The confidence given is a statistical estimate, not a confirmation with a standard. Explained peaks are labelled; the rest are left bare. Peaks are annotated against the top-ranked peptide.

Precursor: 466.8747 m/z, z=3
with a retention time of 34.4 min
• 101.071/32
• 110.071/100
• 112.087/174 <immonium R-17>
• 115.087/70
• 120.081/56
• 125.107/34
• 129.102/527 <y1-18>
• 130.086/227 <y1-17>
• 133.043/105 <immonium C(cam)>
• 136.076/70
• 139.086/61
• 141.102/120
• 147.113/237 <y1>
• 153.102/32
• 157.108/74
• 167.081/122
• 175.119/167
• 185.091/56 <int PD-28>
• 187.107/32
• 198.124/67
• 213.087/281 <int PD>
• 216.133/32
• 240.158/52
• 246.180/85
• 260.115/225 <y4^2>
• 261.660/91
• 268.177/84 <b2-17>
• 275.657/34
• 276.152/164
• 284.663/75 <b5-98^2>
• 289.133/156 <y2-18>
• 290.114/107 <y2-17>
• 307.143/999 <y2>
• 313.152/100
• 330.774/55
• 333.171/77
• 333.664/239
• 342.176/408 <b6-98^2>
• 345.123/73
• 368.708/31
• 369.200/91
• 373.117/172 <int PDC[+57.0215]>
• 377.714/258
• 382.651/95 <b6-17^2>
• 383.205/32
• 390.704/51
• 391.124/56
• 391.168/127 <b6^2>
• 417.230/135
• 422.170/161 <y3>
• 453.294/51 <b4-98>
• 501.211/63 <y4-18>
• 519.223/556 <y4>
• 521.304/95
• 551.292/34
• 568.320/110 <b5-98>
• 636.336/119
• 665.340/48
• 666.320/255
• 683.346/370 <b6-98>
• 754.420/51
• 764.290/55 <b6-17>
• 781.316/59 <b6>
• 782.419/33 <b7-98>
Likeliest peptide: KRVS[+79.9663]DDVPDC[+57.0215]K
Probability correct: 99%
Monoisotopic mass: 1397.6010 Da
Error: +0.9 ppm
Bonds covered: 5 of 10
From protein: Integrator complex subunit 9 (INTS9, Q9NV88)
Precursor neutral mass: 1397.602 Da

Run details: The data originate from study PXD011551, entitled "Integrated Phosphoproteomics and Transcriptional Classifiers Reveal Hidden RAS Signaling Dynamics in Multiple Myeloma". Sample species: Homo sapiens. Digestion was done with trypsin. Instrument and fragmentation method: Q Exactive Plus, HCD.